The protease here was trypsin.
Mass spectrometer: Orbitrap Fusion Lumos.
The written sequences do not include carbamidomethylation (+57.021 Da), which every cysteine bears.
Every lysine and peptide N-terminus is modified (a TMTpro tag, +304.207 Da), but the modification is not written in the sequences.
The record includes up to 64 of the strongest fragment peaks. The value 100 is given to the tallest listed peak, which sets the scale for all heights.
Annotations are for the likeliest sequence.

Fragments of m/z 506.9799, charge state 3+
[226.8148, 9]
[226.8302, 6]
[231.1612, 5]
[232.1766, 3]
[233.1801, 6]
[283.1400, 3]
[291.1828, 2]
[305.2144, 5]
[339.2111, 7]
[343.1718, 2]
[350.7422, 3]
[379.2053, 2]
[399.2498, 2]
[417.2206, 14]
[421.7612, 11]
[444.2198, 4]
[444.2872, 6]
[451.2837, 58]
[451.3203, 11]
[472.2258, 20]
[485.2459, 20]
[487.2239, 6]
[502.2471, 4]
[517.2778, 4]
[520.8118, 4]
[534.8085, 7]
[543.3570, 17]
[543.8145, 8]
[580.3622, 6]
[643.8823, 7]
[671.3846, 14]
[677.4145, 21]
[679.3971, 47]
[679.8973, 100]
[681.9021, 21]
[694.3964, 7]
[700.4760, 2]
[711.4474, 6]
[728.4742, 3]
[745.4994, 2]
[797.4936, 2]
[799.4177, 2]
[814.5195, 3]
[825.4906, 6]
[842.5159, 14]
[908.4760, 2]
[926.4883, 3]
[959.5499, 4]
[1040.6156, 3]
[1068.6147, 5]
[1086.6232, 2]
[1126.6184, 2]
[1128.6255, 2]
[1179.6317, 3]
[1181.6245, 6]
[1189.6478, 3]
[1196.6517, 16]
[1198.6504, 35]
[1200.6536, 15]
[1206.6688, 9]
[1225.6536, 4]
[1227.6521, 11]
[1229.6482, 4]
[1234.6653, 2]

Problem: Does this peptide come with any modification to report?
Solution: Negative.

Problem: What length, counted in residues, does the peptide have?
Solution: 8 residues long.

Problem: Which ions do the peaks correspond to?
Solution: 451.3203 [y1 +K], 580.3622 [y2 +E], 677.4145 [y3 +P], 339.2111 [y3 2+], 959.5499 [y6 +PAN], 231.1612 [b1 2+ +R], 728.4742 [b4 +VPA], 842.5159 [b5 +N], 421.7612 [b5 2+], 1068.6147 [b7 +PE], 534.8085 [b7 2+], 520.8118 [y7-H2O 2+], 543.3570 [b2-NH3], 711.4474 [b4-NH3], 825.4906 [b5-NH3], 700.4760 [a4], 814.5195 [a5], 1040.6156 [a7], 305.2144 [tag ion]

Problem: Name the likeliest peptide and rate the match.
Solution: RVPANPEK - very strong, 99%

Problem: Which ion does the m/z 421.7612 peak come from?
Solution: The ion b5 2+ accounts for m/z 421.7612: the first 5 residues (RVPAN), charge 2+.